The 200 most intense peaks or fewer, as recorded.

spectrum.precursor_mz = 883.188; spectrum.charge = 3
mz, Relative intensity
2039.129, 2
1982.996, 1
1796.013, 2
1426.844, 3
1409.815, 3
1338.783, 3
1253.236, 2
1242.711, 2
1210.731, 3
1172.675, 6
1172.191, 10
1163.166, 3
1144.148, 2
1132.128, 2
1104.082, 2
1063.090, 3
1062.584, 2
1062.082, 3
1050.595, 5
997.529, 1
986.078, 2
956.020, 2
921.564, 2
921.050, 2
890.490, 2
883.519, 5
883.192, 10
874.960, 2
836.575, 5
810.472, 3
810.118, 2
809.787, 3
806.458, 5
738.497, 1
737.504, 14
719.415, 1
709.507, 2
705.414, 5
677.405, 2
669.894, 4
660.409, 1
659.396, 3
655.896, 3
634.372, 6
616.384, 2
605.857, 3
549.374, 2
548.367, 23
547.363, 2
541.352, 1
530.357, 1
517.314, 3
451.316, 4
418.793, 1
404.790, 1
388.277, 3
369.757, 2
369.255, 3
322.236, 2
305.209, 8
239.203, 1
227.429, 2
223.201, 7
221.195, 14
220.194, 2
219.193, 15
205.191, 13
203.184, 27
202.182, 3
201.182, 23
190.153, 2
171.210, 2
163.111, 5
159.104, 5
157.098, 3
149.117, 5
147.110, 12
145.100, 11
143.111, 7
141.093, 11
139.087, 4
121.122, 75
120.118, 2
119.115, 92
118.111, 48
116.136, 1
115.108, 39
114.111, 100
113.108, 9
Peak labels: [(451.316, "y1 +K[+304.2054]"), (548.367, "y2 +P"), (677.405, "y3 +E"), (806.458, "y4 +E"), (719.415, "y8++"), (956.020, "y13++"), (737.504, "b1 +[+304.2054]-K[+304.2054]"), (369.255, "b1++"), (836.575, "b2 +V"), (418.793, "b2++"), (541.352, "b5++ +SSA"), (1210.731, "b6 +E"), (605.857, "b6++"), (634.372, "b7++ +G"), (1338.783, "b8 +A"), (669.894, "b8++"), (1409.815, "b9 +A"), (705.414, "b9++"), (921.564, "b10++ +K[+304.2054]"), (986.078, "b11++ +E"), (1050.595, "b12++ +E"), (530.357, "y2-H2O"), (659.396, "y3-H2O"), (810.472, "y10-H2O++"), (709.507, "a1"), (883.192, "parent+++"), (305.209, "tag ion"), (113.108, "reporter"), (114.111, "reporter"), (115.108, "reporter"), (118.111, "reporter"), (119.115, "reporter"), (120.118, "reporter"), (121.122, "reporter"), (369.757, "b1++ iso1"), (549.374, "y2 iso1"), (883.519, "parent+++ iso1")]
ID: [+304.2054]-K[+304.2054]VSSAEGAAK[+304.2054]EEPK[+304.2054]
How sure: very strong, 99%
Formula: C88[13C]28H199N29[15N]4O35
Monoisotopic mass: 2646.5627 Da
Matched intensity: 67%
Bonds covered: 11 of 13
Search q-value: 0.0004
Observed mass: 2646.542 Da

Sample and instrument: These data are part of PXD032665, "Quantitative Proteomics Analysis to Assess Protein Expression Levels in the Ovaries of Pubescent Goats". Taxon: Capra hircus. Cleavage enzyme: trypsin. Analysis was carried out on Q Exactive HF.